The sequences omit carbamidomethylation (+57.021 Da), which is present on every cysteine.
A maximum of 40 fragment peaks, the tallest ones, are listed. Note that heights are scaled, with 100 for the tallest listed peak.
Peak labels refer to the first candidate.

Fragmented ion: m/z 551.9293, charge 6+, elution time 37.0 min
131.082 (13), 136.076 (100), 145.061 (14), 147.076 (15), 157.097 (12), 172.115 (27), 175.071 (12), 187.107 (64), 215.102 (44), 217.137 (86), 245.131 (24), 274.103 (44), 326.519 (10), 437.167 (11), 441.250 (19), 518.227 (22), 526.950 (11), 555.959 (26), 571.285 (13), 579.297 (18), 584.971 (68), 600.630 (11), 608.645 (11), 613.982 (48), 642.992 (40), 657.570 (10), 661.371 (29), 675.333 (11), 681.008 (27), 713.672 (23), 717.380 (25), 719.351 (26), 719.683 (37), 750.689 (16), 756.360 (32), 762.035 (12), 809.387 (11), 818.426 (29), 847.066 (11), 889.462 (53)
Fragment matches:
m/z 136.08: immonium Y
m/z 145.06: SG internal
m/z 147.08: SS-CO internal
m/z 175.07: SS internal
m/z 217.14: a2
m/z 245.13: b2
m/z 274.10: SGE internal
m/z 437.17: SGEY internal
m/z 441.25: y10 3+
m/z 518.23: b5
m/z 526.95: y13 3+
m/z 555.96: y14 3+
m/z 584.97: y15 3+
m/z 613.98: y16 3+
m/z 642.99: y17 3+
m/z 661.37: y10 2+
m/z 681.01: y18 3+
m/z 719.35: y19 3+
m/z 719.68: y19 3+ isotope
m/z 762.04: y20 3+
Hits:
1) MLSGEYPSSAQDNSSSSAADTRRRHHPFSK (90%)
PTMs: none; Precursor mass error: +2.7 ppm; Matched intensity: 60%; Bonds covered: 11 of 29; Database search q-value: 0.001; Source protein: Rho GTPase-activating protein 190 isoform X1 (LOC113498072, A0A7E5VZJ4); Protein positions: 1340-1369; Taxon: Trichoplusia ni; Neutral mass: 3305.532 Da

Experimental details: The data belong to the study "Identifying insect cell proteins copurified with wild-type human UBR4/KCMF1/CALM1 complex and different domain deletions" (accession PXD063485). The sample analysed here came from Trichoplusia ni. Recorded for this sample: strain: High Five cells; material: purified recombinant human UBR4/KCMF1/CALM1 complex with copurified insect proteins; extract: HisTrap affinity and size-exclusion purification. The protein sample was treated with trypsin for digestion. Instrument and fragmentation method: Orbitrap Exploris 480, HCD.